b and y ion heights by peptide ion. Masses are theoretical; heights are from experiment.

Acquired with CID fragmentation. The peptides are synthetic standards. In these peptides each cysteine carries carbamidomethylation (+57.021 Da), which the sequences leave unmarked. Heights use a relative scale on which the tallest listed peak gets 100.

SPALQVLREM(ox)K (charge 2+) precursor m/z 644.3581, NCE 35
(185.09,6)[b2]  (256.13,40)[b3]  (294.15,28)[y2]
(369.21,28)[b4]  (396.23,1)[y6++]  (423.19,8)[y3]
(433.27,6)[b8++]  (460.26,3)[y7++]  (497.27,33)[b5]
(516.80,35)[y8++]  (552.32,36)[y9++]  (571.31,27)[b10++]
(579.29,71)[y4]  (596.34,36)[b6]  (600.84,28)[y10++]
(692.38,78)[y5]  (709.42,19)[b7]  (791.44,71)[y6]
(865.53,49)[b8]  (919.50,99)[y7]  (994.57,100)[b9]
(1032.59,24)[y8]  (1103.62,13)[y9]  (1141.60,28)[b10]
(1200.68,1)[y10]

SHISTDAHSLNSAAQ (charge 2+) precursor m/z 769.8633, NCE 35
(218.11,1)[y2]  (225.10,3)[b2]  (289.15,1)[y3]
(338.18,8)[b3]  (376.18,2)[y4]  (414.20,1)[y8++]
(425.20,2)[b8++]  (425.21,2)[b4]  (449.72,1)[y9++]
(468.71,1)[b9++]  (490.23,3)[y5]  (507.24,1)[y10++]
(525.25,1)[b10++]  (526.26,1)[b5]  (582.28,5)[b11++]
(601.28,1)[y12++]  (603.31,2)[y6]  (625.79,7)[b12++]
(641.29,7)[b6]  (657.82,1)[y13++]  (661.31,30)[b13++]
(690.34,3)[y7]  (696.83,100)[b14++]  (712.33,4)[b7]
(726.35,2)[y14++]  (827.40,4)[y8]  (849.38,7)[b8]
(898.44,7)[y9]  (936.42,3)[b9]  (1013.46,3)[y10]
(1049.50,8)[b10]  (1114.51,4)[y11]  (1163.54,9)[b11]
(1201.54,14)[y12]  (1250.58,4)[b12]  (1314.63,10)[y13]
(1321.61,9)[b13]  (1392.65,11)[b14]

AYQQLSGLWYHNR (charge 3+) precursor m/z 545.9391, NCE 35
(175.12,6)[y1]  (235.11,8)[b2]  (289.16,2)[y2]
(295.15,1)[y4++]  (363.17,5)[b3]  (388.19,5)[y5++]
(426.22,3)[y3]  (444.73,54)[y6++]  (473.24,14)[y7++]
(491.22,4)[b4]  (516.75,45)[y8++]  (573.30,25)[y9++]
(589.28,2)[y4]  (604.31,13)[b5]  (637.33,53)[y10++]
(674.33,1)[b11++]  (691.34,2)[b6]  (701.35,100)[y11++]
(731.35,1)[b12++]  (748.36,1)[b7]  (775.36,2)[y5]
(782.89,3)[y12++]  (861.45,1)[b8]  (888.45,7)[y6]
(945.47,2)[y7]  (1032.50,1)[y8]  (1047.53,1)[b9]
(1145.59,1)[y9]